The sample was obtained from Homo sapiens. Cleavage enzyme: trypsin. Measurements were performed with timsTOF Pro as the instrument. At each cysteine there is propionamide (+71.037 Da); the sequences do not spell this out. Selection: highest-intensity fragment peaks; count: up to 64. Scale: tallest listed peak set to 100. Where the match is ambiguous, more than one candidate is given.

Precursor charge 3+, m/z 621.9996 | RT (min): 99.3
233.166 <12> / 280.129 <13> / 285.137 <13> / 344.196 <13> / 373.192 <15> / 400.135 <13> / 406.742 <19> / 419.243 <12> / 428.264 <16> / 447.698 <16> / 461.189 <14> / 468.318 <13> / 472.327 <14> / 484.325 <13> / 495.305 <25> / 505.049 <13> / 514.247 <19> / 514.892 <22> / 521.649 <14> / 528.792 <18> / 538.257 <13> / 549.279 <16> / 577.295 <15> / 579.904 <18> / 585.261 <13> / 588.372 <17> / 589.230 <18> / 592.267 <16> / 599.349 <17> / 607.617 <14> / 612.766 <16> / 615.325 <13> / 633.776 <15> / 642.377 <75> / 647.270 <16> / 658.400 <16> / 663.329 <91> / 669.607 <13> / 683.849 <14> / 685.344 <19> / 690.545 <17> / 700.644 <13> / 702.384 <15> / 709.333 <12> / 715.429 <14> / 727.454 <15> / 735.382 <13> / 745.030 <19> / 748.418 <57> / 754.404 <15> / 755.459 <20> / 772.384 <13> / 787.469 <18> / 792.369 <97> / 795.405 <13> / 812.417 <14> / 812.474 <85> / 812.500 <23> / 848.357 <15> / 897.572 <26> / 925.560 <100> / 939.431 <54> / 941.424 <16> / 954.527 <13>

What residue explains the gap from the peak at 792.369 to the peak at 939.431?
That is a gap of 147.062, so it matches phenylalanine (F) (residue mass 147.068).

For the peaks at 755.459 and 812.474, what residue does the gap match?
The match is glycine (G): gap 57.015, residue mass 57.021.

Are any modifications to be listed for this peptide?
No modifications to list.

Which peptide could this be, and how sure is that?
RPLQFLGLFENSLCR
Confidence: 99%
Close rivals: n/a

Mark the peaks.
549.28  y4
663.33  y5
792.37  y6
939.43  y7
685.34  y11²⁺
495.31  b4
642.38  b5
755.46  b6
812.47  b7
406.74  b7²⁺
925.56  b8
897.57  a8

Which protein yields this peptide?
Protein zer-1 homolog (ZER1, Q7Z7L7), residues 324 to 338.

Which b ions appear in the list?
b4, b5, b6, b7 and b8.

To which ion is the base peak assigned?
The ion at m/z 925.560 is b8, corresponding to the first 8 residues (RPLQFLGL), charge 1+.